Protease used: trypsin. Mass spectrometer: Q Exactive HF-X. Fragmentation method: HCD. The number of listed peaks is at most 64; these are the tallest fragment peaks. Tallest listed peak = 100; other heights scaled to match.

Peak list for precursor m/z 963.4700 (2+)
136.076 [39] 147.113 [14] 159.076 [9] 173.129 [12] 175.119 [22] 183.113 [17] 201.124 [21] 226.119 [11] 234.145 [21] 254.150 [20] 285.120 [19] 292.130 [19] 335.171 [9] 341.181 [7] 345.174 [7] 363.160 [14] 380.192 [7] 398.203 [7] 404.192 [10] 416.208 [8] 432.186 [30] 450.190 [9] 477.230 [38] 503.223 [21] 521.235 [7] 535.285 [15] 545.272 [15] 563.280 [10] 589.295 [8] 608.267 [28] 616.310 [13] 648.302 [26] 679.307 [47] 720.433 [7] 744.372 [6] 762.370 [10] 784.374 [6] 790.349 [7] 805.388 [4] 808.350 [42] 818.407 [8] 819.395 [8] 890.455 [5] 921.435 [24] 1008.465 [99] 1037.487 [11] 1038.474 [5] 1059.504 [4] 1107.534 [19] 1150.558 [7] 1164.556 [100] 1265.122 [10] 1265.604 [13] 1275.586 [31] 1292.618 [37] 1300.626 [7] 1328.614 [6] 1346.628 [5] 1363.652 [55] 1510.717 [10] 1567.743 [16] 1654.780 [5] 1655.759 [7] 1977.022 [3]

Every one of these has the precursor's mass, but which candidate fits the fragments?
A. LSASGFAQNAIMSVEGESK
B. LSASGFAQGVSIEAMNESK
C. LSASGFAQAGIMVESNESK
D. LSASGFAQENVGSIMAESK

B, that is, LSASGFAQGVSIEAMNESK. Ion matches (b and y): 13 for A, 20 for B, 14 for C and 13 for D.

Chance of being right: 99%
Explained peaks:
y1	147.113
y2	234.145
y4	477.230
y5	608.267
y6	679.307
y7	808.350
y8	921.435
y9	1008.465
y10	1107.534
y11	1164.556
y12	1292.618
y13	1363.652
y14	1510.717
y15	1567.743
y15++	784.374
y16	1654.780
b2	201.124
b6	563.280
b8	762.370
b9	819.395
y3-H2O	345.174
y12-NH3	1275.586
y13-NH3	1346.628
b2-H2O	183.113
b3-H2O	254.150
b4-H2O	341.181
b5-H2O	398.203
b6-H2O	545.272
b7-H2O	616.310
b8-H2O	744.372
a2	173.129
a6	535.285
int SA	159.076
int SGF	292.130
int GFAQ	404.192